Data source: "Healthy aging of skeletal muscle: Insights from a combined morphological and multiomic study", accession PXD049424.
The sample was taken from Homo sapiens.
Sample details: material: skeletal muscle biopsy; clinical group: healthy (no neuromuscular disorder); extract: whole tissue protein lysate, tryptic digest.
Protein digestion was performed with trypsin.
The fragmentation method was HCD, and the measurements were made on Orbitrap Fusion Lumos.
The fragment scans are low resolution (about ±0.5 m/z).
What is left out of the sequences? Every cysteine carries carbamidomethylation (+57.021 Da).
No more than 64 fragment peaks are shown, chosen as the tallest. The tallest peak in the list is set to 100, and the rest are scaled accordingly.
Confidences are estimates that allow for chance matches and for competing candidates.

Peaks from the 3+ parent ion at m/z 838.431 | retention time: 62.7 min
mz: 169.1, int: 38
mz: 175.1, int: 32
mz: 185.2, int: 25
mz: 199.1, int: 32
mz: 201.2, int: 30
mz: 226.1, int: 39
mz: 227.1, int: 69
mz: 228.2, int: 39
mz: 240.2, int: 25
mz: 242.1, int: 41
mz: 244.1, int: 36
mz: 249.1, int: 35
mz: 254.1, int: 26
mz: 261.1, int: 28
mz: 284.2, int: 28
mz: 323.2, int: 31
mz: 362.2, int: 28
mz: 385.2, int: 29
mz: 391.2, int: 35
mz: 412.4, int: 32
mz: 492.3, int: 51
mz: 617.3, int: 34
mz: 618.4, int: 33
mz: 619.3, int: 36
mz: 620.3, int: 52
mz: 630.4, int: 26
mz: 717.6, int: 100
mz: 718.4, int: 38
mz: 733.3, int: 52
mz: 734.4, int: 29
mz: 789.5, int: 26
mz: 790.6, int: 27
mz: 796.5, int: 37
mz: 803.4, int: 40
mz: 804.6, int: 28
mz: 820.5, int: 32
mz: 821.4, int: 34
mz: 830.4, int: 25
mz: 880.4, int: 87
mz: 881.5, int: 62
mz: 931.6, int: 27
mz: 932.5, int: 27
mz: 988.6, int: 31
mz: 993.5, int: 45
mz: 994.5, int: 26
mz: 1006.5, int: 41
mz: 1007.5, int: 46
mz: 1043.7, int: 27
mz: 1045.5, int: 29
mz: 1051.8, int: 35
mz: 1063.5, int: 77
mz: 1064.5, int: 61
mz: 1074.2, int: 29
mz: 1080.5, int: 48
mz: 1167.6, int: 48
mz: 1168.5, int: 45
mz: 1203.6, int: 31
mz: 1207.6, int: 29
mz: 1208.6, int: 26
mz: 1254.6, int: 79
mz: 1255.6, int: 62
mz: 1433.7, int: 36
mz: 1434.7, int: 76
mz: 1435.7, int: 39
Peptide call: DKPAPGTEPLGPVSSSIFLQSEEK [confident]
Modifications: none
Intensity explained: 47%
Backbone bonds with an ion: 13 of 23
Protein match: Proline-rich basic protein 1 (PROB1, E7EW31)
Species: Homo sapiens
Measured neutral mass: 2512.271 Da
Fragment matches:
mz: 169.1, int: 38 n/a
mz: 175.1, int: 32 n/a
mz: 185.2, int: 25 n/a
mz: 199.1, int: 32 n/a
mz: 201.2, int: 30 n/a
mz: 226.1, int: 39 b2-18
mz: 227.1, int: 69 n/a
mz: 228.2, int: 39 n/a
mz: 240.2, int: 25 n/a
mz: 242.1, int: 41 n/a
mz: 244.1, int: 36 b2
mz: 249.1, int: 35 n/a
mz: 254.1, int: 26 n/a
mz: 261.1, int: 28 n/a
mz: 284.2, int: 28 n/a
mz: 323.2, int: 31 b3-18
mz: 362.2, int: 28 n/a
mz: 385.2, int: 29 n/a
mz: 391.2, int: 35 n/a
mz: 412.4, int: 32 n/a
mz: 492.3, int: 51 y4
mz: 617.3, int: 34 n/a
mz: 618.4, int: 33 n/a
mz: 619.3, int: 36 n/a
mz: 620.3, int: 52 y5
mz: 630.4, int: 26 b13^2
mz: 717.6, int: 100 b15^2
mz: 718.4, int: 38 n/a
mz: 733.3, int: 52 y6
mz: 734.4, int: 29 y6 13C
mz: 789.5, int: 26 n/a
mz: 790.6, int: 27 n/a
mz: 796.5, int: 37 b8
mz: 803.4, int: 40 n/a
mz: 804.6, int: 28 n/a
mz: 820.5, int: 32 n/a
mz: 821.4, int: 34 n/a
mz: 830.4, int: 25 n/a
mz: 880.4, int: 87 y7
mz: 881.5, int: 62 y7 13C
mz: 931.6, int: 27 n/a
mz: 932.5, int: 27 n/a
mz: 988.6, int: 31 n/a
mz: 993.5, int: 45 y8
mz: 994.5, int: 26 y8 13C
mz: 1006.5, int: 41 b10
mz: 1007.5, int: 46 n/a
mz: 1043.7, int: 27 n/a
mz: 1045.5, int: 29 b11-18
mz: 1051.8, int: 35 y20^2
mz: 1063.5, int: 77 b11
mz: 1064.5, int: 61 b11 13C
mz: 1074.2, int: 29 n/a
mz: 1080.5, int: 48 y9
mz: 1167.6, int: 48 y10
mz: 1168.5, int: 45 n/a
mz: 1203.6, int: 31 n/a
mz: 1207.6, int: 29 n/a
mz: 1208.6, int: 26 n/a
mz: 1254.6, int: 79 y11
mz: 1255.6, int: 62 y11 13C
mz: 1433.7, int: 36 b15
mz: 1434.7, int: 76 n/a
mz: 1435.7, int: 39 n/a